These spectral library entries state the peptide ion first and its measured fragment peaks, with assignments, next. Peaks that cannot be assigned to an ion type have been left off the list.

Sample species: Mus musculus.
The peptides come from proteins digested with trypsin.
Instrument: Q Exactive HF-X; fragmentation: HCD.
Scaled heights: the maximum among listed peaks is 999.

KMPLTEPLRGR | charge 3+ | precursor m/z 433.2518
924.52=14 y8-17
828.47=35 y7
811.45=37 y7-17
727.42=10 y6
710.39=11 y6-17
598.38=49 y5
585.33=158 y10^2
581.35=47 y5-17
576.33=18 y10-18^2
519.81=999 y9^2
511.29=47 y9-17^2
510.80=25 y9-18^2
471.28=117 y8^2
441.23=13 int PLTE
427.57=11 precursor-17^3
414.74=85 y7^2
346.87=79 y9^3
312.19=17 int PLT
299.69=79 y5^2
291.18=13 y5-17^2
260.14=36 b2
243.12=13 b2-17
232.14=14 y2
211.14=42 int PL
183.15=103 int PL-28
175.12=20 y1
112.09=14 immonium R-17
104.05=27 immonium M
101.11=10 a1
ID confidence: 0.99

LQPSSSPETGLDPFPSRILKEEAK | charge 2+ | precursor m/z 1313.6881
2385.18=77 y22
2288.18=10 y21
2151.18=27 b20
2114.08=20 y19
2027.09=91 y18
1909.98=12 b18
1800.98=42 y16
1699.93=35 y15
1529.83=35 y13
1414.80=999 y12
1397.79=31 y12-17
1396.80=24 y12-18
1305.17=151 precursor-17^2
1304.69=88 precursor-18^2
1257.15=13 y23^2
1248.63=34 y23-17^2
1240.65=43 b23^2
1212.57=281 b12
1205.11=37 b22^2
1195.55=14 b12-17
1194.58=73 b12-18
1193.13=634 y22^2
1184.12=66 y22-18^2
1170.68=54 y10
1140.58=18 b21^2
1132.09=10 b21-17^2
1131.57=13 b21-18^2
1101.07=33 y20^2
1097.54=17 b11
1057.56=35 y19^2
1014.04=59 y18^2
955.50=13 b18^2
927.44=30 b9
826.39=21 b8
717.41=15 y6
613.28=128 int PETGLD
604.33=47 y5
600.30=44 b6
585.25=37 int PSSSPE
582.29=26 b6-18
476.23=55 y4
458.22=12 y4-18
359.16=32 int PSSS
347.19=17 y3
329.18=10 y3-18
272.12=11 int PSS
254.11=16 int PSS-18
242.15=108 b2
225.12=28 b2-17
ID confidence: 0.99

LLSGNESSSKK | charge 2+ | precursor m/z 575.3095
1036.52=75 y10
923.44=835 y9
905.44=92 y9-18
836.41=144 y8
779.39=70 y7
665.34=77 y6
566.79=108 precursor-17^2
566.30=76 precursor-18^2
536.30=96 y5
518.77=215 y10^2
462.22=292 y9^2
453.22=52 y9-18^2
418.71=70 y8^2
258.14=63 int LSG
227.18=358 b2
199.18=999 a2
147.11=289 y1
130.09=147 y1-17
129.10=474 y1-18
86.10=678 immonium L/I
84.08=207 immonium K-17
84.05=63 immonium E-18
ID confidence: 0.99